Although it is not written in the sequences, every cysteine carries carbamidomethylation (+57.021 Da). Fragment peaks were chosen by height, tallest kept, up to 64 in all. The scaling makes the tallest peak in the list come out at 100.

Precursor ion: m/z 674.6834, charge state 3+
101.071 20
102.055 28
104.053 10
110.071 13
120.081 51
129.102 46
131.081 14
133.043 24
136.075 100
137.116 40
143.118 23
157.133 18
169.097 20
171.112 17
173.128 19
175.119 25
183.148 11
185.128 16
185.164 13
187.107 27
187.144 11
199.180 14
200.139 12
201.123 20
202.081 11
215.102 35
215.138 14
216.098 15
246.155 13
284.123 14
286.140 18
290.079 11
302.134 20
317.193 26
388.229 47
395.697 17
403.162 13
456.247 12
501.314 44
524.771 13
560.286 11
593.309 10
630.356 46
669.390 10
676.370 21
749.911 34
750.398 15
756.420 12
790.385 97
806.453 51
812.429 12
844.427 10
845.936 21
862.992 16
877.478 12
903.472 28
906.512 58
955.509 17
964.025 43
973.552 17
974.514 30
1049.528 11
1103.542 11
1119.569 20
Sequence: VAKLEQSYEALCELAAAR
Match confidence: 0.99
Molecular formula: C87H144N24O29S; Precursor mass error: +1.6 ppm; Share of listed intensity explained: 45%; Protein match: Spectrin beta chain, non-erythrocytic 2 (SPTBN2, O15020); Residues: 616-633; Species: Homo sapiens; Observed mass: 2021.028 Da; Residues whose order the peaks leave open: V1-A2, K3-Q6
Interpreted peaks:
101.071	imm(Q)
102.055	imm(E)
133.043	imm(C(cam))
136.075	imm(Y)
143.118	a2
171.112	b2
175.119	y1
246.155	y2
317.193	y3
388.229	y4
395.697	y7++
403.162	LCE internal
501.314	y5
524.771	b9++
560.286	b10++
630.356	y6
669.390	b6
756.420	b7
790.385	y7
844.427	b15-H2O++
903.472	y8
974.514	y9
1103.542	y10
1119.569	b10

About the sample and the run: Sample origin: Homo sapiens. Conditions of this sample: material: prostate tissue (FFPE radical prostatectomy); extract: whole cell protein extract, SAX fractionated; method: Super-SILAC spike-in reference, Q Exactive. Cleavage enzyme: trypsin. MS/MS fragmentation: HCD.